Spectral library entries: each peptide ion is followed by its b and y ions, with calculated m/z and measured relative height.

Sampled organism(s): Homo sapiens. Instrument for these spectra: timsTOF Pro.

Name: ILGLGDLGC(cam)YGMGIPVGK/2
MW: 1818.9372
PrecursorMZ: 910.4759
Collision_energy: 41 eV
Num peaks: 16
397.281 58 b4
400.255 79 y4
569.329 100 b6
570.361 75 y6
682.413 60 b7
739.435 42 b8
758.423 63 y8
899.466 46 b9
921.486 22 y9
1062.529 25 b10
1081.517 10 y10
1138.538 66 y11
1251.622 46 y12
1366.649 18 y13
1423.671 96 y14
1593.776 10 y16

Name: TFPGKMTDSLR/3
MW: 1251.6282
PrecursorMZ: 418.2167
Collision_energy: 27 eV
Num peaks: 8
288.203 98 y2
375.235 70 y3
382.194 88 b7^2+
425.726 100 y7^2+
531.293 61 b5
576.298 68 y10^2+
591.310 52 y5
850.445 66 y7

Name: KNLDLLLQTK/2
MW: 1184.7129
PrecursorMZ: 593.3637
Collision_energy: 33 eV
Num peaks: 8
376.219 46 y3
489.303 13 y4
584.340 39 b5
715.471 32 y6
810.508 32 b7
830.498 44 y7
943.582 19 y8
1057.625 100 y9

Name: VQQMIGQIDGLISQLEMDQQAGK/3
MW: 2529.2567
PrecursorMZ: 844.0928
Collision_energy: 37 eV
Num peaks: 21
275.171 71 y3
356.193 45 b3
487.233 83 b4
531.289 54 y5
600.317 52 b5
617.790 61 y11^2+
646.315 34 y6
777.356 50 y7
785.397 100 b7
898.482 56 b8
906.399 44 y8
937.470 34 y17^2+
965.981 83 y18^2+
1013.508 47 b9
1019.483 55 y9
1022.523 81 y19^2+
1070.530 49 b10
1183.614 33 b11
1234.573 69 y11
1296.698 15 b12
1347.657 17 y12

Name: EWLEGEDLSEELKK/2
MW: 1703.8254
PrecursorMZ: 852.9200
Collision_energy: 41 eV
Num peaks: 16
275.208 54 y2
316.129 57 b2
388.292 100 y3
429.213 96 b3
517.334 36 y4
615.277 30 b5
733.409 49 y6
744.320 37 b6
846.493 33 y7
859.347 44 b7
961.520 29 y8
1090.563 40 y9
1147.584 65 y10
1188.505 34 b10
1276.627 39 y11
1389.711 46 y12

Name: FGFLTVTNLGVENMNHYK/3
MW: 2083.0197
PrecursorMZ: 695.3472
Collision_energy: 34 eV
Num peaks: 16
352.166 61 b3
447.235 59 y3
561.278 69 y4
602.793 69 y10^2+
659.814 17 y11^2+
710.338 100 y12^2+
806.361 63 y6
810.396 67 y14^2+
866.938 55 y15^2+
935.404 41 y7
940.472 47 y16^2+
969.464 66 b17^2+
1034.472 47 y8
1091.494 75 y9
1204.578 49 y10
1419.669 71 y12

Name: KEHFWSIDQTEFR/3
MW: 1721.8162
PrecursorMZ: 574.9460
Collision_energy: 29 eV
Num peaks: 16
322.187 26 y2
340.672 52 y5^2+
395.204 41 b3
408.195 75 b6^2+
451.230 34 y3
522.251 9 b8^2+
542.272 33 b4
552.278 100 y4
680.336 39 y5
728.352 33 b5
795.363 29 y6
815.383 25 b6
908.447 24 y7
928.468 17 b7
995.479 26 y8
1043.495 20 b8